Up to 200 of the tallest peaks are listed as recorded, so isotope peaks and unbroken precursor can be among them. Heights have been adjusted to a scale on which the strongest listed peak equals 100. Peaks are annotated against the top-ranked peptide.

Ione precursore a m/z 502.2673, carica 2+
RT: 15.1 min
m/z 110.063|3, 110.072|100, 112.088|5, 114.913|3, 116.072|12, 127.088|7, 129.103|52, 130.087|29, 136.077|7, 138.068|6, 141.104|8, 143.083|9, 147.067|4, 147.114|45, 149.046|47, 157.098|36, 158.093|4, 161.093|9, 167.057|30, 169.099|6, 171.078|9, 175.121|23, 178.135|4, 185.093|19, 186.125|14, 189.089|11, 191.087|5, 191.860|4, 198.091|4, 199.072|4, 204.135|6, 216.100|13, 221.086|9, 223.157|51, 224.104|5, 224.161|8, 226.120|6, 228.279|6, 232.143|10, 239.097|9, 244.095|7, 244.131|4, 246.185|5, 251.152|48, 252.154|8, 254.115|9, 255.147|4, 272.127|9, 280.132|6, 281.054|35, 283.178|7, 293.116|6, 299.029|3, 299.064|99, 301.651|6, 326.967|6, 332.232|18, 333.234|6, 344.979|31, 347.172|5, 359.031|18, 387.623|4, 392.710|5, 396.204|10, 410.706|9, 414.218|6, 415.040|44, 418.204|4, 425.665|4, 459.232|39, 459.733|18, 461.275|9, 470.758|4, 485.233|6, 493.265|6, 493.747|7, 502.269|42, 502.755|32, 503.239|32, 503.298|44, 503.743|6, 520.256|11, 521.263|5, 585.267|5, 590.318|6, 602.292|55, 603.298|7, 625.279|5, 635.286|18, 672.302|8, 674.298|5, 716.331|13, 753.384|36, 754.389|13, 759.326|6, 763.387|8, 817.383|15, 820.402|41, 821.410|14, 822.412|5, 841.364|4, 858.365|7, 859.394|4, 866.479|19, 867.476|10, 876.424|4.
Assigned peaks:
147.114 y1 +K
332.232 y2 +K[Carbamidomethyl]
461.275 y3 +E
590.318 y4 +E
753.384 y5 +Y
251.152 b2 +HL
414.218 b3 +Y
672.302 b5 +EE
129.103 y1-H2O
130.087 y1-NH3
396.204 b3-H2O
223.157 a2
493.265 prec-H2O++
502.269 prec++
110.072 imm H
136.077 imm Y
224.161 a2 13C
252.154 b2 13C
333.234 y2 13C
754.389 y5 13C
Peptide candidates: {"HLYEEK[Carbamidomethyl]K": 0.70, "other": 0.30}

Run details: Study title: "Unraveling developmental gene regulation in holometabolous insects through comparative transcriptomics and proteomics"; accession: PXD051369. The sample is from Bombyx mori. Proteins were cut into peptides with trypsin. Fragment spectra were generated by HCD and measured on Orbitrap Exploris 480.